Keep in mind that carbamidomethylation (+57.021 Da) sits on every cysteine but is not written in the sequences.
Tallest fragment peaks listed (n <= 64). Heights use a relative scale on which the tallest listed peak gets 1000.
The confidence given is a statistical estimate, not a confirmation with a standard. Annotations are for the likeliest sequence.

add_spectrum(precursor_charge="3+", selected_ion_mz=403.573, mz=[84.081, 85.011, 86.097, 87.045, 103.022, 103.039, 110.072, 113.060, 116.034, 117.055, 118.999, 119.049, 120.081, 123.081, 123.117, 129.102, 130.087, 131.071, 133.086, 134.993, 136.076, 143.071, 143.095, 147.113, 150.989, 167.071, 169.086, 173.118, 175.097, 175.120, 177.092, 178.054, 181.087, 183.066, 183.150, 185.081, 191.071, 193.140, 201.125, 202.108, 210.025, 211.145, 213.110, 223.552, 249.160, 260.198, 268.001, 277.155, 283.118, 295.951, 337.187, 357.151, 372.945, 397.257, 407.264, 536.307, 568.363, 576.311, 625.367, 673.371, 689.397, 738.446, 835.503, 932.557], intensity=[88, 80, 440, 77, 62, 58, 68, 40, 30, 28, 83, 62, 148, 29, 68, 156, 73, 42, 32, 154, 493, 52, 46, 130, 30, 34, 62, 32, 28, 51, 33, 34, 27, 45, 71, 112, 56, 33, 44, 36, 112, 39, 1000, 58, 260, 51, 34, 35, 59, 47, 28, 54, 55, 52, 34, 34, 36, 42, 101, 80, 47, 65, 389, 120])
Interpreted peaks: 84.081 (K-NH3 immonium) | 86.097 (L/I immonium) | 110.072 (H immonium) | 129.102 (y1-H2O) | 130.087 (y1-NH3) | 136.076 (Y immonium) | 147.113 (y1) | 249.160 (a2) | 260.198 (y2) | 277.155 (b2) | 397.257 (y3) | 407.264 (int. PPLV) | 536.307 (int. PPLVE) | 576.311 (int. PLVEH) | 625.367 (y5) | 673.371 (int. PPLVEH) | 689.397 (int. PLVEHL) | 738.446 (y6) | 835.503 (y7) | 932.557 (y8)
Peptide: IYPPLVEHLK (confidence 99%)
PTMs: none
Chemical formula: C59H93N13O14
Bond coverage: 7 of 9
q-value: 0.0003

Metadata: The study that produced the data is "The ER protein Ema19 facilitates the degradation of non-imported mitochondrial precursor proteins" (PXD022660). The study's record names Chlamydomonas reinhardtii and Saccharomyces cerevisiae. The sample: material: cell lysate; medium: full medium with 2% glucose; extract: GFP-Trap co-immunoprecipitation, on-bead tryptic digest. The protease here was trypsin. Data were collected on Q Exactive HF. Where isotope peaks gave a fragment's charge, it was converted to its singly charged m/z.